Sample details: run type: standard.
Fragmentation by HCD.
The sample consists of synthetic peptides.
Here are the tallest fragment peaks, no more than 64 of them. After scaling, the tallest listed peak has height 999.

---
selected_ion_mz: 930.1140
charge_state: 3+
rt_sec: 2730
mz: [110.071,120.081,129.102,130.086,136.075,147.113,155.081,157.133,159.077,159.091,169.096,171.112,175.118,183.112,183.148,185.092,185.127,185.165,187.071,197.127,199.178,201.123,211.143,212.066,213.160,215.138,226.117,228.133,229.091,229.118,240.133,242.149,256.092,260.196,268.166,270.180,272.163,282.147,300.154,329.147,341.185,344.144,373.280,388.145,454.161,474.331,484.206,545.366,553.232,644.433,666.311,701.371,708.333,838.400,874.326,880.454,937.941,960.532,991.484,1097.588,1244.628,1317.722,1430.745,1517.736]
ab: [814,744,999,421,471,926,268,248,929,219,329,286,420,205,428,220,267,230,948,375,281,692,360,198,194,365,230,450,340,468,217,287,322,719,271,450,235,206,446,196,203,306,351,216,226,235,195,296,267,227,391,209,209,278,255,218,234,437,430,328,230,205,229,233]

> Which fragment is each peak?
110.07 → immonium H
120.08 → immonium F
129.10 → y_1-H2O
130.09 → y_1-NH3
147.11 → y_1
159.08 → a_2
187.07 → b_2
260.20 → y_2
272.16 → a_3
282.15 → b_3-H2O
300.15 → b_3
329.15 → NDV internal
344.14 → DID internal
373.28 → y_3
388.15 → NGTD internal
474.33 → y_4
545.37 → y_5
644.43 → y_6
880.45 → y_16++
960.53 → y_9
1097.59 → y_10

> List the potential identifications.
DALNNGTDIDLESGEFHSNDVATLLK (secure, 99%)

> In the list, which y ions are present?
y1, y2, y3, y4, y5, y6, y9, y10 and y16.

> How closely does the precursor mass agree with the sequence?
The expected m/z is 930.1139, making the error +0.1 ppm.